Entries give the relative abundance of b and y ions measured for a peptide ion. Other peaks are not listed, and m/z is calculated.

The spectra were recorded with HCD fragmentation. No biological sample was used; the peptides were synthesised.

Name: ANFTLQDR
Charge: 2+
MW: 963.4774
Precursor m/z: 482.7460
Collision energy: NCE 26
| m/z | I(rel) | assignment |
| --- | --- | --- |
| 175.1190 | 104 | y1 |
| 186.0873 | 778 | b2 |
| 266.1479 | 17 | y4(2+) |
| 290.1459 | 104 | y2 |
| 316.6718 | 17 | y5(2+) |
| 333.1557 | 128 | b3 |
| 390.2060 | 146 | y6(2+) |
| 418.2045 | 400 | y3 |
| 434.2034 | 49 | b4 |
| 447.2274 | 25 | y7(2+) |
| 531.2885 | 968 | y4 |
| 547.2875 | 16 | b5 |
| 632.3362 | 1000 | y5 |
| 779.4046 | 954 | y6 |
| 893.4476 | 29 | y7 |
//

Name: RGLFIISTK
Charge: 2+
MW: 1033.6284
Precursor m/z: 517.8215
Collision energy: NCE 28
| m/z | I(rel) | assignment |
| --- | --- | --- |
| 147.1128 | 591 | y1 |
| 248.1605 | 584 | y2 |
| 294.1868 | 35 | b5(2+) |
| 335.1925 | 716 | y3 |
| 350.7289 | 93 | b6(2+) |
| 394.2449 | 72 | b7(2+) |
| 448.2766 | 197 | y4 |
| 474.2823 | 165 | b4 |
| 561.3607 | 38 | y5 |
| 587.3664 | 802 | b5 |
| 700.4504 | 1000 | b6 |
| 787.4825 | 809 | b7 |
| 878.5346 | 96 | y8 |
| 888.5302 | 664 | b8 |
//

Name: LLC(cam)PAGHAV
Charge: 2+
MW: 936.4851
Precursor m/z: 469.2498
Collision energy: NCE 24
| m/z | I(rel) | assignment |
| --- | --- | --- |
| 118.0863 | 8 | y1 |
| 189.1234 | 18 | y2 |
| 227.1754 | 315 | b2 |
| 276.1505 | 25 | y6(2+) |
| 326.1823 | 24 | y3 |
| 356.1658 | 909 | y7(2+) |
| 375.1918 | 16 | b7(2+) |
| 383.2037 | 55 | y4 |
| 387.2061 | 389 | b3 |
| 410.7104 | 31 | b8(2+) |
| 412.7078 | 57 | y8(2+) |
| 454.2408 | 41 | y5 |
| 484.2588 | 2 | b4 |
| 551.2936 | 1000 | y6 |
| 555.2960 | 3 | b5 |
| 711.3243 | 718 | y7 |
| 749.3763 | 9 | b7 |
| 824.4083 | 45 | y8 |
//

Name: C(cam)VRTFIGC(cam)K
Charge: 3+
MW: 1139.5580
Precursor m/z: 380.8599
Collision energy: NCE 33
| m/z | I(rel) | assignment |
| --- | --- | --- |
| 147.1128 | 530 | y1 |
| 208.6074 | 66 | b3(2+) |
| 239.1281 | 37 | y4(2+) |
| 259.1312 | 51 | b4(2+) |
| 260.1064 | 35 | b2 |
| 307.1435 | 334 | y2 |
| 364.1649 | 1000 | y3 |
| 416.2075 | 196 | b3 |
| 441.2367 | 121 | y7(2+) |
| 477.2490 | 293 | y4 |
| 490.7709 | 175 | y8(2+) |
| 517.2551 | 248 | b4 |
| 624.3174 | 42 | y5 |
| 664.3235 | 264 | b5 |
| 725.3651 | 18 | y6 |
| 777.4076 | 11 | b6 |
| 834.4291 | 35 | b7 |
//

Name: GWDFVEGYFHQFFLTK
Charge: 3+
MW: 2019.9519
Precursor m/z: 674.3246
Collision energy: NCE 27
| m/z | I(rel) | assignment |
| --- | --- | --- |
| 147.1128 | 37 | y1 |
| 244.1080 | 398 | b2 |
| 248.1605 | 80 | y2 |
| 359.1350 | 204 | b3 |
| 361.2445 | 38 | y3 |
| 460.7531 | 23 | y7(2+) |
| 506.2034 | 30 | b4 |
| 508.3130 | 36 | y4 |
| 534.2873 | 33 | y8(2+) |
| 605.2719 | 19 | b5 |
| 615.8190 | 26 | y9(2+) |
| 644.3297 | 218 | y10(2+) |
| 655.3813 | 32 | y5 |
| 708.8510 | 339 | y11(2+) |
| 734.3144 | 4 | b6 |
| 758.3852 | 381 | y12(2+) |
| 783.4399 | 51 | y6 |
| 831.9194 | 405 | y13(2+) |
| 887.4066 | 2 | b14(2+) |
| 889.4329 | 1000 | y14(2+) |
| 920.4988 | 80 | y7 |
| 1067.5673 | 68 | y8 |
| 1230.6306 | 23 | y9 |
| 1287.6521 | 70 | y10 |
| 1416.6947 | 62 | y11 |
| 1515.7631 | 9 | y12 |
//